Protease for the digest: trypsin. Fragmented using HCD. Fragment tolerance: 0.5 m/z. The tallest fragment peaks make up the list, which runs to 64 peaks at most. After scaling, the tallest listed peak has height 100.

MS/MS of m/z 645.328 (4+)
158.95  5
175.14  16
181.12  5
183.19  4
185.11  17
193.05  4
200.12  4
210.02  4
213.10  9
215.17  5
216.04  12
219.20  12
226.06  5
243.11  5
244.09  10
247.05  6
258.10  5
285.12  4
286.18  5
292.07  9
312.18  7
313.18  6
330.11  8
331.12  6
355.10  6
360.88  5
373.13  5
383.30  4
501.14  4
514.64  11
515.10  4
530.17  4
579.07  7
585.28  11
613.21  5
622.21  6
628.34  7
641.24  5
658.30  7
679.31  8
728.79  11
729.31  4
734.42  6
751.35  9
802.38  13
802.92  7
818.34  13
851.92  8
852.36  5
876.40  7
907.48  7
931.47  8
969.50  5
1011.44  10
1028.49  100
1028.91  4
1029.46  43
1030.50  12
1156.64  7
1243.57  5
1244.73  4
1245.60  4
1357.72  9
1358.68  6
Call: VLENEYQVFVNSKPIC[Carbamidomethyl]QFAHR (very high)
Modifications: carbamidomethylation on C16; Monoisotopic mass: 2577.2798 Da; Explained intensity: 51%; Backbone bonds with an ion: 14 of 20; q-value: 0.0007; Peptide ends: one end was not made by the enzyme
Annotated peaks:
1028.49: y8
185.11: a2
175.14: y1
802.38: y13++ or b20+++
818.34: y6
585.28: b5
514.64: y8++
728.79: y12++
1011.44: y8-NH3
1357.72: y11
213.10: b2
679.31: y11++
931.47: y7
330.11: y5++
851.92: y14++
1156.64: y9
876.40: b7
312.18: y2
658.30: y5
1358.68: y11 isotope
1243.57: y10
383.30: y3
1244.73: y10 isotope